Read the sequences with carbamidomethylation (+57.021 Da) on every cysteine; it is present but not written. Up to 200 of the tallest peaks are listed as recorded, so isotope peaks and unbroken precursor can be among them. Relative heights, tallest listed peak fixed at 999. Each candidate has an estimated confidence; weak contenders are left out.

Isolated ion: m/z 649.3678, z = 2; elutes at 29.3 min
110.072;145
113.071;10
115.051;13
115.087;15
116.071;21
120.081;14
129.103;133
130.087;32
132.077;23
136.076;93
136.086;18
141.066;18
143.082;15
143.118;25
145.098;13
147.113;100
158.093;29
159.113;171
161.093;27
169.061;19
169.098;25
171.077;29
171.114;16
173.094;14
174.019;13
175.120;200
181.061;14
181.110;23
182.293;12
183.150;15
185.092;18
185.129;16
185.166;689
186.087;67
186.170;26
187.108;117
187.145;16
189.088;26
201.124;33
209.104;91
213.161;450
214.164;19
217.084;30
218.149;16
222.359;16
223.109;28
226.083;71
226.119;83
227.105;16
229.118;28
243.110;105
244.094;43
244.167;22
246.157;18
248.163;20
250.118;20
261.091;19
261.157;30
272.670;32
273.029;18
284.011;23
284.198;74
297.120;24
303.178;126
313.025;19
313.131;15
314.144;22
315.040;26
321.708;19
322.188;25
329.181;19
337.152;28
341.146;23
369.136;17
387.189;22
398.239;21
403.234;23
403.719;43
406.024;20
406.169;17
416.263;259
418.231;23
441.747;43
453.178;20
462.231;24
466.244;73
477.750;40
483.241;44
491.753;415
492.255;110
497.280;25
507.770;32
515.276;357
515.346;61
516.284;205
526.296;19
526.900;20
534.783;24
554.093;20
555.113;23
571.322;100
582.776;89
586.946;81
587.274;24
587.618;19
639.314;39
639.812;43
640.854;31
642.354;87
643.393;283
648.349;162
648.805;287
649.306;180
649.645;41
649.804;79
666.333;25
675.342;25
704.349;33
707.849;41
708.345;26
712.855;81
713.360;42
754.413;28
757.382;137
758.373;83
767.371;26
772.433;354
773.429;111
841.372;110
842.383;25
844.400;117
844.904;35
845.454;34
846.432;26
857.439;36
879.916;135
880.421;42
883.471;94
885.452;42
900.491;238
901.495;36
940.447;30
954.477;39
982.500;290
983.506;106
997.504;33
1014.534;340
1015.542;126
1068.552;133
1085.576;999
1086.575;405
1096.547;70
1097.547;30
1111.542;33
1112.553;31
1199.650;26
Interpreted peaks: y1-17 at 158.093, y1 at 175.120, IA internal at 185.129, a2 at 185.166, AN internal at 186.087, a2 isotope at 186.170, b2 at 213.161, b2 isotope at 214.164, NQ internal at 243.110, b3 at 284.198, y2 at 303.178, ANQ internal at 314.144, b4 at 398.239, y3 at 416.263, y8^2+ at 507.770, b5 at 526.296, y9-17^2+ at 534.783, precursor-17^2+ at 640.854, y5 at 643.393, y6 at 772.433, y7-17 at 883.471, y7 at 900.491, y7 isotope at 901.495, y8-17 at 997.504, y8 at 1014.534, y8 isotope at 1015.542, y9-17 at 1068.552, y9 at 1085.576, y9 isotope at 1086.575
ID: VIANQQ[Deamidated]QVLQR - 98%
Modifications: deamidation on Q6; Molecular formula: C55H96N18O18; Mass error: +4.7 ppm; Explained intensity: 43%; Backbone bonds with an ion: 8 of 10; Protein: Prostate tumor-overexpressed gene 1 protein (PTOV1, Q86YD1); Order not fixed by the main ion series: V1-I2, Q7-V8

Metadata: Sample species: Homo sapiens. For digestion, trypsin was used. The fragmentation method was HCD.